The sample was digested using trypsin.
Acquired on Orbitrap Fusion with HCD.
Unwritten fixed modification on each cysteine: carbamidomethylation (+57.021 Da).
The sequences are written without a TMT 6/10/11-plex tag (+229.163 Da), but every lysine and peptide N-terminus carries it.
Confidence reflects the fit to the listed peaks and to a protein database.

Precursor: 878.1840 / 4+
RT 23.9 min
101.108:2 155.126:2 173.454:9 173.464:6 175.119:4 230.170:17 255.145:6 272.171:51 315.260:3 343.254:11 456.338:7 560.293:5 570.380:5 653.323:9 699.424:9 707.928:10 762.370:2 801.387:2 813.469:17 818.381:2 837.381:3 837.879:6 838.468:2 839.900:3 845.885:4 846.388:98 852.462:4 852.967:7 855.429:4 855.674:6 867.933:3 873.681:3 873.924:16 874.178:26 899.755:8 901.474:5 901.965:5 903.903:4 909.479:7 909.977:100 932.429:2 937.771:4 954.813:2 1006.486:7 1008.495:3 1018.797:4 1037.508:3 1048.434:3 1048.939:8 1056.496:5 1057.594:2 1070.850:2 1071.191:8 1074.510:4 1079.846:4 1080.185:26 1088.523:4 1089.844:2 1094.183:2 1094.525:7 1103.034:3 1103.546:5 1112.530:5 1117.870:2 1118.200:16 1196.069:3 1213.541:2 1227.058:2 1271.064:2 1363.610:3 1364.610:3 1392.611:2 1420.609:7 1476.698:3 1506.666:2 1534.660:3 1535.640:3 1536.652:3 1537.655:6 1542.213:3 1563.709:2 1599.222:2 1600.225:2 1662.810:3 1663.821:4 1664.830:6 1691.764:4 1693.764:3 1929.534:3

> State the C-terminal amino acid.
R (arginine).

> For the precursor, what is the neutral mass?
3508.707 Da, calculated as (m/z − 1.00728) × 4.

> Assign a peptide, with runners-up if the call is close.
LLNENPFKCEDPCEGENKCSEPR
Confidence in the match: 99%

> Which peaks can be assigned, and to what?
175.119 = y1 | 272.171 = y2 | 560.293 = y7 2+ | 653.323 = y9 2+ | 1691.764 = y12 | 846.388 = y12 2+ | 903.903 = y13 2+ | 1048.434 = y15 2+ | 1227.058 = y16 2+ | 818.381 = y16 3+ | 899.755 = y18 3+ | 937.771 = y19 3+ | 1018.797 = y21 3+ | 1056.496 = y22 3+ | 343.254 = b1 | 456.338 = b2 | 570.380 = b3 | 699.424 = b4 | 813.469 = b5 | 1057.594 = b7 | 707.928 = b8 2+ | 852.462 = b10 2+ | 909.977 = b11 2+ | 1103.034 = b14 2+ | 1196.069 = b16 2+ | 954.813 = b18 3+ | 1080.185 = b21 3+ | 1112.530 = b22 3+ | 255.145 = y2-NH3 | 837.381 = y12-H2O 2+ | 837.879 = y12-NH3 2+ | 901.474 = b11-NH3 2+ | 1094.525 = b14-NH3 2+ | 315.260 = a1 | 873.681 = p-H2O 4+ | 873.924 = p-NH3 4+ | 762.370 = int(KCED) | 1006.486 = int(PFKCED) | 230.170 = cleaved tag | 852.967 = b10 2+ isotope | 874.178 = p-NH3 4+ isotope | 1048.939 = y15 2+ isotope